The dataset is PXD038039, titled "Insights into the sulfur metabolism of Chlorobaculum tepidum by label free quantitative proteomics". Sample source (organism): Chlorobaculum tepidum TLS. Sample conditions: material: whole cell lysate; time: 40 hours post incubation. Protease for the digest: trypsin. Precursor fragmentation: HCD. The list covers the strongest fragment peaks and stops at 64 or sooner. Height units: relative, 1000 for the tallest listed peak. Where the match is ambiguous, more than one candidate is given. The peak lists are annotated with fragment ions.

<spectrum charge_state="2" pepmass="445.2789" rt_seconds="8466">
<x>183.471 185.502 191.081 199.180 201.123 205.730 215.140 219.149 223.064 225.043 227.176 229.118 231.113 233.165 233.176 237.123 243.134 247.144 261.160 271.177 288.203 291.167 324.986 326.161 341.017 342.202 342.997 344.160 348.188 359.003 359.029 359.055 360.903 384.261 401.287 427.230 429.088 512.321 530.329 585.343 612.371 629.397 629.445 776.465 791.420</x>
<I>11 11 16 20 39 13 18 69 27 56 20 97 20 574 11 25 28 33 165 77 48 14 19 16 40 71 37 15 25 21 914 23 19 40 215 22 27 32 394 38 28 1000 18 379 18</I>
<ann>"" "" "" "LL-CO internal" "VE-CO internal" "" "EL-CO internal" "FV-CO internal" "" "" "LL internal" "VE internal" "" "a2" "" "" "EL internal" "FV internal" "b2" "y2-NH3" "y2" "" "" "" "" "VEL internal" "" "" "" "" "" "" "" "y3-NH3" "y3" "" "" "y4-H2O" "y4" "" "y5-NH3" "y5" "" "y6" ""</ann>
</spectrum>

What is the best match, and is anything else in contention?
LFVELLR (prob. 99%)

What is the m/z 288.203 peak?
Assignment for m/z 288.203: y2, i.e. the last 2 residues (LR), charge 1+.